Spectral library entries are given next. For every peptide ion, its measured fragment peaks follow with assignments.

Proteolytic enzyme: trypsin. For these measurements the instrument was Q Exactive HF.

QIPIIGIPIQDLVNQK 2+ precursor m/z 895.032
129.066: 18
147.588: 7
152.107: 6
169.133: 8
183.149: 100
196.144: 26
197.128: 29
211.144: 71
214.155: 58 [a2+]
224.138: 12 [b2-H2O+]
228.171: 9
242.149: 15 [b2+]
268.165: 11 [int GIP]
302.843: 18
312.193: 7
322.176: 12 [b3-NH3+]
324.228: 20 [int IPI]
339.201: 22 [b3+]
344.685: 7
353.253: 18
372.186: 16 [y3-NH3+]
381.249: 48 [int PIIG]
389.216: 24 [y3+]
407.266: 14
435.261: 8 [b4-NH3+]
452.282: 8 [b4+]
454.229: 26 [int PIQD]
466.336: 18
494.330: 12 [int PIIGI]
567.313: 21 [int PIQDL]
601.364: 16 [y5+]
666.381: 16 [int PIQDLV]
720.192: 6
780.430: 7
844.439: 8 [y7+]
1054.588: 62 [y9+]
1224.678: 10 [y11+]
1321.772: 7
1337.773: 7 [y12+]
1461.543: 8
Estimated confidence: 99%